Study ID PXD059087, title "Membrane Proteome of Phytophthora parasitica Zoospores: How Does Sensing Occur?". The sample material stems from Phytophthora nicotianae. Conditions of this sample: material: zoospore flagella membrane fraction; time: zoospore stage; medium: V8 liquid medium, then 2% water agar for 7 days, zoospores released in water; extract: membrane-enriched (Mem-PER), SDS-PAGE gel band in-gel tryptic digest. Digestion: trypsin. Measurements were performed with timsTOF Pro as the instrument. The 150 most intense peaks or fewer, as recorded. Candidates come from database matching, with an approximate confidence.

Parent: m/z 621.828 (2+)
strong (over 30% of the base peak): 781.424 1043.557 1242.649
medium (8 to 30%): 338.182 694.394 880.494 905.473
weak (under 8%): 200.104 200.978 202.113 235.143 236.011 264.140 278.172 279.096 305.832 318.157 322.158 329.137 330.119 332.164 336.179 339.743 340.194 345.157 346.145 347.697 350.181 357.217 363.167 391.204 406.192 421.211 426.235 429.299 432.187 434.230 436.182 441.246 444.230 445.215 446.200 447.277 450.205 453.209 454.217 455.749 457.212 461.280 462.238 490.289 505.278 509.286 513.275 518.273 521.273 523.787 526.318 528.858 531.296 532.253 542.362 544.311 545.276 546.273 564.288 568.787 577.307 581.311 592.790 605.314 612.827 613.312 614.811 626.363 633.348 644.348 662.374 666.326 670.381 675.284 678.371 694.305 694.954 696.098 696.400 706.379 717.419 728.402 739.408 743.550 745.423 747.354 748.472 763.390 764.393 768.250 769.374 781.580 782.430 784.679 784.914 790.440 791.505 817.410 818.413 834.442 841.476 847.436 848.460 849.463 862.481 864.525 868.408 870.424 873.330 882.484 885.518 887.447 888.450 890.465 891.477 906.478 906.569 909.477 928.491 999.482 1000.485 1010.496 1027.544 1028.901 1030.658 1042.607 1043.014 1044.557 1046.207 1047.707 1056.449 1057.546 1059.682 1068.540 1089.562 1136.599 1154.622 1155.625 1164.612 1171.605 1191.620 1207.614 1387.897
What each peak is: 338.182 = y2 | 453.209 = y3 | 581.311 = y4 | 694.394 = y5 | 347.697 = y5^2 | 781.424 = y6 | 880.494 = y7 | 1043.557 = y8 | 1171.605 = y9 | 200.104 = b2 | 363.167 = b3 | 462.238 = b4 | 790.440 = b7 | 905.473 = b8 | 1068.540 = b9 | 436.182 = y3-NH3 | 564.288 = y4-NH3 | 862.481 = y7-H2O | 513.275 = y8-H2O^2 | 577.307 = y9-H2O^2 | 345.157 = b3-H2O | 346.145 = b3-NH3 | 444.230 = b4-H2O | 445.215 = b4-NH3 | 532.253 = b5-NH3 | 644.348 = b6-H2O | 887.447 = b8-H2O | 612.827 = precursor-H2O^2 | 613.312 = precursor-NH3^2 | 1242.649 = precursor | 357.217 = internal LKD | 782.430 = y6 13C | 888.450 = b8-H2O 13C | 906.478 = b8 13C | 1044.557 = y8 13C
Proposed sequence: AQYVSLKDYR
Chance of being right: 0.99
Mods: none
Chemical formula: C56H87N15O17
Monoisotopic mass: 1241.6404 Da
Matched intensity: 80%
Bond coverage: 9 of 9
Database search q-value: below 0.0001
Measured neutral mass: 1241.641 Da